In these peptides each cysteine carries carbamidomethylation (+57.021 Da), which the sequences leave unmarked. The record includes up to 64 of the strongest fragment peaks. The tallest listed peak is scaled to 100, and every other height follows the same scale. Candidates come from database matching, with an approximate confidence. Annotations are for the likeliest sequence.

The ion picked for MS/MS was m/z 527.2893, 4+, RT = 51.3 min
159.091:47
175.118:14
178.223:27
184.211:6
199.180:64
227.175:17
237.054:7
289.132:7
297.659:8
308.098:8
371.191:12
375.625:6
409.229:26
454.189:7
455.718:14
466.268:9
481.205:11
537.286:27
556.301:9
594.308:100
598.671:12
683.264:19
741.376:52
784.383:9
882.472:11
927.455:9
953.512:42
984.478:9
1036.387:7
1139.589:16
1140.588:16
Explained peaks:
ion	m/z
y1+	175.12
y3+	409.23
y5+	537.29
y6+	594.31
y6++	297.66
y7+	741.38
y7++	371.19
y8+	927.46
b2+	227.18
y8-NH3++	455.72
a2+	199.18
imm(W)	159.09
Proposed peptide: LIAAGLRDQIGAWFGGAPHR
Confidence: 90%
Not ruled out: -
Chemical formula: C96H148N30O24; Monoisotopic mass: 2105.1283 Da; Precursor error: -0.1 ppm; Intensity explained: 62%; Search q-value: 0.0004; From protein: Alpha/beta hydrolase (MSMEG_4450, A0R0N6); Species: Mycolicibacterium smegmatis; Observed mass: 2105.128 Da; Order not shown by the fragments: A3-A12, G16-A17, P18-H19

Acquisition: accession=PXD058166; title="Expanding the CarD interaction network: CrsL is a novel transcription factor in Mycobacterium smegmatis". Organism(s): Mycolicibacterium smegmatis. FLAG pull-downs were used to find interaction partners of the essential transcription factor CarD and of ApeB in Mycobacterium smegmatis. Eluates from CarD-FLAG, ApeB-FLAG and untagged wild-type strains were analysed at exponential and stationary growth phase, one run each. The sample: material: cells; genotype: CarD-FLAG; treatment: anhydrotetracycline induction; dose: 1 ng/mL anhydrotetracycline; time: stationary phase (24 h); medium: Middlebrook 7H9 with 0.2% glycerol and 0.05% Tween 80; extract: anti-FLAG immunoprecipitation eluate. The digest was prepared with trypsin. Precursors were fragmented using HCD; instrument: Orbitrap Fusion Lumos.